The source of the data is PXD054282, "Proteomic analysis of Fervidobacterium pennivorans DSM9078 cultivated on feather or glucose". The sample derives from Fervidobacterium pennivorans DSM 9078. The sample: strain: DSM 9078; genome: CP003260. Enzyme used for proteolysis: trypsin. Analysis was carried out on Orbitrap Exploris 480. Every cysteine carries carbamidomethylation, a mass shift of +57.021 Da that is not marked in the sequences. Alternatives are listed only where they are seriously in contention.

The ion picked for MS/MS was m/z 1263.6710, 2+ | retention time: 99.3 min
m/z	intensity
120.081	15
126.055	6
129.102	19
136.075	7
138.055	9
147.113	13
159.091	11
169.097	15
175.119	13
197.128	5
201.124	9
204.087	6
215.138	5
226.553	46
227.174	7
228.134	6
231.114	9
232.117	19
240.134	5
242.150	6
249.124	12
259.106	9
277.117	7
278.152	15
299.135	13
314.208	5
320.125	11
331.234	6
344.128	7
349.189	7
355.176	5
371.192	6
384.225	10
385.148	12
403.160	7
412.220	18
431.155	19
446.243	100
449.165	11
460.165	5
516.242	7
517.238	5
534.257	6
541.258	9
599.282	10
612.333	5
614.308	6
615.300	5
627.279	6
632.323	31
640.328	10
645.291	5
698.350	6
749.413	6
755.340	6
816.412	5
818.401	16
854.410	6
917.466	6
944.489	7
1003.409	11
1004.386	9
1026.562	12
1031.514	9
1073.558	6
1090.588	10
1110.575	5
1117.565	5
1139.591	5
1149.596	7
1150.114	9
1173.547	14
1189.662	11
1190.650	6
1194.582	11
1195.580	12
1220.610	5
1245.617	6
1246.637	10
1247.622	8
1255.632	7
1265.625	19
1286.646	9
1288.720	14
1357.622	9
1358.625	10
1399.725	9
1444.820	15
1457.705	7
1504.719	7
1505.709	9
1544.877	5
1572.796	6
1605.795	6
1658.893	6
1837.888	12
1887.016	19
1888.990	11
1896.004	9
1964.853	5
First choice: EVPSGGLPMDVGVVVQNVSTMVAIK
Match confidence: 90%
Competing matches: n/a
Formula: C110H188N28O35S2 | Calculated monoisotopic mass: 2525.3233 Da | Precursor mass error: +1.6 ppm | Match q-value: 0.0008 | Protein match: Ion-translocating oxidoreductase complex subunit C (rnfC, H9U9Z4) | Order not shown by the fragments: E1-V2, P3-L7, P8-M9, D10-V11, G12-V13, Q16-V18, S19-V22, A23-I24
Fragment assignments: {"147.113": "y1", "331.234": "y3", "749.413": "y7", "1090.588": "y10", "1189.662": "y11", "1288.720": "y12", "1444.820": "y14", "1658.893": "y16", "1887.016": "y18", "1149.596": "y23^2", "640.328": "b7", "129.102": "y1-H2O", "314.208": "y3-NH3", "1073.558": "y10-NH3", "1190.650": "y24-NH3^2", "1220.610": "b13-H2O", "201.124": "a2", "612.333": "a7"}